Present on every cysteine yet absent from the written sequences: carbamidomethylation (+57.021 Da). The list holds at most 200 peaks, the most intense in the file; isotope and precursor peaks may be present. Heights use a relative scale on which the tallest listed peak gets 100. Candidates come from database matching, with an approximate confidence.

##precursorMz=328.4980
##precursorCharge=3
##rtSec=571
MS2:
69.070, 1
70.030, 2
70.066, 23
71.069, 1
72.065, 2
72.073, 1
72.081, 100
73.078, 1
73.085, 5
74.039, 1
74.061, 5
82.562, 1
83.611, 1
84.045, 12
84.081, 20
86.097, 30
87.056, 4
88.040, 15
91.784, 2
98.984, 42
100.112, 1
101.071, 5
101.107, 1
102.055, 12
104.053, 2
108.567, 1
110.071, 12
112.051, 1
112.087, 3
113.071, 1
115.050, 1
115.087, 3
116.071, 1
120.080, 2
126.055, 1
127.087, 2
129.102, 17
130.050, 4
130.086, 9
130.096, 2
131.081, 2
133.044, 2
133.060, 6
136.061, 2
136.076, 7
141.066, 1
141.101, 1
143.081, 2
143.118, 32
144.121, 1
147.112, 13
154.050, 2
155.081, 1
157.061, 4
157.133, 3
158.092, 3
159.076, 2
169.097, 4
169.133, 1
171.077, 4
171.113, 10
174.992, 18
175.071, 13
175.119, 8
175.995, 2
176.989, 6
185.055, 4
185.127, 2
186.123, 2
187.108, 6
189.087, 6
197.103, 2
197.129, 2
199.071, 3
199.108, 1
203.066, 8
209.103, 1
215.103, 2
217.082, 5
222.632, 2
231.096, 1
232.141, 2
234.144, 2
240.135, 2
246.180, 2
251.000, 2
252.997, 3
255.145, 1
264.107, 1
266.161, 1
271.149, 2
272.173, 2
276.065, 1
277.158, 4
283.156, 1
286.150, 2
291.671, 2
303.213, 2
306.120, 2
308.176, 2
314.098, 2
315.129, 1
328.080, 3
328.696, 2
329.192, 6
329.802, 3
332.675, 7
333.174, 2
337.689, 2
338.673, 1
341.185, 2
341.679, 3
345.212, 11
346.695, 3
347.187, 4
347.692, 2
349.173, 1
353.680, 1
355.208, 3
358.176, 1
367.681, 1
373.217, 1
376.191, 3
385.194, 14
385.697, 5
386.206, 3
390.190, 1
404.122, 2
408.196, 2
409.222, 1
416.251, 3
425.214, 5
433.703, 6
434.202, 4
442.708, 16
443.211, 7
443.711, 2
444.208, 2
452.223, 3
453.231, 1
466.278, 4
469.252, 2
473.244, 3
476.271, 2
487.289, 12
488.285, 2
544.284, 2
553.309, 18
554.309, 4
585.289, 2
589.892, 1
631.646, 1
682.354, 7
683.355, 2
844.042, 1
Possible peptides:
* VDSESYRK [secure]
Mods: none
Elemental formula: C41H66N12O16
Monoisotopic mass: 982.4720 Da
Mass error: +0.2 ppm
Intensity explained: 43%
Bond coverage: 7 of 7
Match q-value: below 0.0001
Protein: Enolase-phosphatase E1 (Enoph1, Q8BGB7)
Protein positions: 185-192
Protein's organism: Mus musculus
Precursor neutral mass: 982.472 Da
Ion assignments: 147.112 y1 | 74.061 y1²⁺ | 303.213 y2 | 466.278 y3 | 553.309 y4 | 277.158 y4²⁺ | 682.354 y5 | 341.679 y5²⁺ | 385.194 y6²⁺ | 442.708 y7²⁺ | 215.103 b2 | 129.102 y1-H2O | 130.086 y1-NH3 | 332.675 y5-H2O²⁺ | 376.191 y6-H2O²⁺ | 433.703 y7-H2O²⁺ | 187.108 a2 | 72.081 immonium V | 84.045 immonium E-H2O | 84.081 immonium K-NH3 | 88.040 immonium D | 101.107 immonium K | 102.055 immonium E | 112.087 immonium R-NH3 | 136.076 immonium Y | 73.085 immonium V M+1 | 333.174 y5-H2O²⁺ M+1 | 385.697 y6²⁺ M+1 | 434.202 y7-H2O²⁺ M+1 | 443.211 y7²⁺ M+1 | 443.711 y7²⁺ M+2 | 444.208 y7²⁺ M+3 | 554.309 y4 M+1 | 683.355 y5 M+1

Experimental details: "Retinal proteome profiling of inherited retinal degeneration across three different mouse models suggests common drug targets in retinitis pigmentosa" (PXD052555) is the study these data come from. The biological source of the sample is Mus musculus. Recorded for this sample: material: retina; genotype: Pde6b rd10 homozygous; health: retinitis pigmentosa model; time: postnatal day 38; setting: dark rearing to postnatal day 28, then cyclic light rearing for 9 days; sex: female. Proteins were subjected to digestion with trypsin. Mass spectrometer Q Exactive, fragmentation HCD.